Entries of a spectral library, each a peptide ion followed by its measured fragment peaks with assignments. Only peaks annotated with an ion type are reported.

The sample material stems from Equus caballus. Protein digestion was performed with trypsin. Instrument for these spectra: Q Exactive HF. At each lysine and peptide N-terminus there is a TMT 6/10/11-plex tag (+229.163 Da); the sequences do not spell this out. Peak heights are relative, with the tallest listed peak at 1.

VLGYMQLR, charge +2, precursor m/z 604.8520
112.09 0.07 imm(R-NH3), 136.08 0.19 imm(Y)
158.09 0.17 y1-NH3, 175.12 0.50 y1
230.17 1.00 tag ion, 271.18 0.10 y2-NH3
301.24 0.26 a1, 329.24 0.28 b1
442.32 0.11 b2, 499.34 0.21 b3
634.41 0.10 a4, 662.41 0.42 b4
767.39 0.14 y6, 793.45 0.19 b5
880.47 0.27 y7, 921.51 0.13 b6
Assignment confidence: 99%

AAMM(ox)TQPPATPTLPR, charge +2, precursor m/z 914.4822
175.12 0.11 y1, 230.17 0.54 tag ion
255.14 0.18 y2-NH3, 272.17 0.18 y2
273.21 0.18 a1, 301.21 0.37 b1
344.25 0.13 a2, 367.20 0.13 int(PPAT)
372.24 0.47 b2, 503.28 0.34 b3
583.36 0.17 y5, 586.32 0.15 b4-CH4SO
687.37 0.15 b5-CH4SO, 815.43 0.44 b6-CH4SO
852.49 0.14 y8, 879.43 0.16 b6
882.49 1.00 precursor-CH4SO^2, 931.54 0.17 y9-H2O
932.52 0.10 y9-NH3, 949.55 0.77 y9
1077.60 0.21 y10, 1178.65 0.17 y11
1261.69 0.17 y12-CH4SO, 1392.73 0.11 y13-CH4SO
1463.77 0.15 y14-CH4SO
Assignment confidence: 98%

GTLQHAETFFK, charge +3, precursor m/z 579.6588
110.07 1.00 imm(H), 120.08 0.06 imm(F)
181.11 0.03 int(HA-CO), 201.09 0.02 int(AE)
209.10 0.05 int(HA), 230.17 0.17 tag ion
360.24 0.03 a2, 374.72 0.02 b5-H2O^2
375.21 0.03 b5-NH3^2, 376.28 0.17 y1
383.72 0.19 b5^2, 388.24 0.12 b2
419.24 0.07 b6^2, 473.33 0.07 a3
483.76 0.04 b7^2, 501.32 0.25 b3
523.34 0.19 y2, 525.28 0.04 b8-H2O^2
601.39 0.11 a4, 629.38 0.63 b4
670.41 0.10 y3, 766.44 0.02 b5
771.46 0.12 y4, 882.49 0.03 y5-H2O
900.50 0.08 y5, 971.54 0.06 y6
Assignment confidence: 99%